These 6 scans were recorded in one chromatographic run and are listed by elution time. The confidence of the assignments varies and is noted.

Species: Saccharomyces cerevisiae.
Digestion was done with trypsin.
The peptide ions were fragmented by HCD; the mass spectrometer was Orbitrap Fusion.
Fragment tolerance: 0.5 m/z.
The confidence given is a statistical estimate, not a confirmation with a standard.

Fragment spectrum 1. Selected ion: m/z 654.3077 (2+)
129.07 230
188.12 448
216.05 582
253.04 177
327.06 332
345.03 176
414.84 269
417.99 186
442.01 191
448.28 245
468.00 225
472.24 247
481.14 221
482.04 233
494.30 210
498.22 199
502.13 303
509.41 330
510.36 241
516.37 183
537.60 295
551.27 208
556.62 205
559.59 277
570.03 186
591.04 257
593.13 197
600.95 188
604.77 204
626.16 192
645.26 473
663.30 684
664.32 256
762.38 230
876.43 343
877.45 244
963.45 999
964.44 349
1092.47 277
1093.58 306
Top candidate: NTESNVSQEATK (prob. 99%)
Marked peaks: 129.07: y1-H2O; 188.12: a2; 216.05: b2; 327.06: b3-H2O; 345.03: b3; 448.28: y4; 663.30: y6; 664.32: y6 iso1; 762.38: y7; 876.43: y8; 877.45: y8 iso1; 963.45: y9; 964.44: y9 iso1; 1092.47: y10

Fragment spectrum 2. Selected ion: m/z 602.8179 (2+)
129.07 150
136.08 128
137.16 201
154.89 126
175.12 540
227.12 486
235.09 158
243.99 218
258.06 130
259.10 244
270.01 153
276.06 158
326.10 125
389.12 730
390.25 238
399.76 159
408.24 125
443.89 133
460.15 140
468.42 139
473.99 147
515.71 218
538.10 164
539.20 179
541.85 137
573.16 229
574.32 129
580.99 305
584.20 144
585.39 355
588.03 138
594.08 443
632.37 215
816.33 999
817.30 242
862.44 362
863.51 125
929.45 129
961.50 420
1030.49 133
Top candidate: SRVTEQDITR (prob. 99%)
Marked peaks: 175.12: y1; 227.12: b2-NH3; 243.99: b2; 258.06: y2-H2O; 259.10: y2-NH3; 276.06: y2; 326.10: b3-NH3; 389.12: y3; 390.25: y3 iso1; 515.71: b9++; 573.16: b5; 594.08: p-H2O++; 632.37: y5; 816.33: b7; 817.30: b7 iso1; 862.44: y7; 863.51: y7 iso1; 929.45: b8; 961.50: y8; 1030.49: b9

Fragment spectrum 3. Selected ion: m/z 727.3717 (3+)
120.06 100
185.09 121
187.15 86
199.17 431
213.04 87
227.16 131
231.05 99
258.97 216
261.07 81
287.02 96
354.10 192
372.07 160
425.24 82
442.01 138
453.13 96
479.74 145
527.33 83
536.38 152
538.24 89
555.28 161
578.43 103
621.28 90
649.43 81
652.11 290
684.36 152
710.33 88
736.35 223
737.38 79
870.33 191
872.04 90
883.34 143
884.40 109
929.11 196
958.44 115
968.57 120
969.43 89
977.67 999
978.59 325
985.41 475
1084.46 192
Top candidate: ILPNEDRQSMLFSATQTTK (prob. 90%)
Marked peaks: 120.06: imm F; 199.17: a2; 227.16: b2; 231.05: y2-NH3; 527.33: b9++; 555.28: y10-H2O++; 578.43: y5; 649.43: y6 or b11++; 652.11: y17+++; 736.35: y7; 737.38: y7 iso1; 872.04: y15++; 883.34: y8; 929.11: y16++; 968.57: y17-H2O++; 977.67: y17++

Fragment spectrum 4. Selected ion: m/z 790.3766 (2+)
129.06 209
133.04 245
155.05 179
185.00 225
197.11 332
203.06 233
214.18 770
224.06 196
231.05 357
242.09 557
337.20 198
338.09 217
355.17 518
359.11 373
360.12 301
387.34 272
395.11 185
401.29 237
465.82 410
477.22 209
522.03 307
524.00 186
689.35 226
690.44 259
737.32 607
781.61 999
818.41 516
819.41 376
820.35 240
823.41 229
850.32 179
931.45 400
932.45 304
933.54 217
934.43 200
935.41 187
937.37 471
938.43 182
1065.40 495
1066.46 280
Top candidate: QLLC(cam)GASIGTMDADK (prob. 90%)
Marked peaks: 129.06: y1-H2O; 214.18: a2; 224.06: b2-H2O; 242.09: b2; 337.20: b3-H2O; 338.09: b3-NH3; 355.17: b3; 737.32: y7; 781.61: p-H2O++; 850.32: y8; 937.37: y9; 938.43: y9 iso1; 1065.40: y11; 1066.46: y11 iso1

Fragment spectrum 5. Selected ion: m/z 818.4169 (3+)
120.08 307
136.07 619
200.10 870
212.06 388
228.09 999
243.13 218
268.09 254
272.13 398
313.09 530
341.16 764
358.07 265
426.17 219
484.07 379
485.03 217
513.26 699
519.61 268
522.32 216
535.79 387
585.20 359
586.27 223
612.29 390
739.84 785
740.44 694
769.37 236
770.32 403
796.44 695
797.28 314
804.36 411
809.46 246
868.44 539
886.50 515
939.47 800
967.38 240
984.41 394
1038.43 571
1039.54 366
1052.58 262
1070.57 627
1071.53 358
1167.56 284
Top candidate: RGDQSFLYALMTPELEEVNLK (prob. 90%)
Marked peaks: 120.08: imm F; 136.07: imm Y; 243.13: y2-NH3; 519.61: b9++; 535.79: y9++; 804.36: b7; 967.38: b8; 1038.43: b9; 1039.54: b9 iso1; 1052.58: y9-H2O; 1070.57: y9; 1071.53: y9 iso1

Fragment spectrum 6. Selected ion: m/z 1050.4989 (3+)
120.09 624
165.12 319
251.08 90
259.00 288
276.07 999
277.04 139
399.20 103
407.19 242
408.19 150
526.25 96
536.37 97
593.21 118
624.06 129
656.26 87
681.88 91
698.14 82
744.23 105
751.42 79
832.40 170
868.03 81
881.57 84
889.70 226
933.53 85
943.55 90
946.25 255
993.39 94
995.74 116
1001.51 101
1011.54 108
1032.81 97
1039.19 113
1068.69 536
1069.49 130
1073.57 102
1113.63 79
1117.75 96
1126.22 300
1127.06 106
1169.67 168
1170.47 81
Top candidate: FQMFEESDNMLNSLTRPYQIANFPTR (prob. 80%); or FQMFEESDNMLNSLTRPYQIANFTPR (prob. 10%)
The peaks leave doubt about the order of one residue pair.
Marked peaks for the leading candidate: 120.09: imm F; 259.00: b2-NH3 or y2-NH3; 276.07: y2 or b2; 407.19: b3; 526.25: a4 or y13+++; 681.88: y11++; 751.42: y19+++; 832.40: y14++; 889.70: y15++; 946.25: y16++ or y8; 1001.51: y25+++; 1011.54: y17++; 1068.69: y18++; 1126.22: y19++; 1169.67: y20++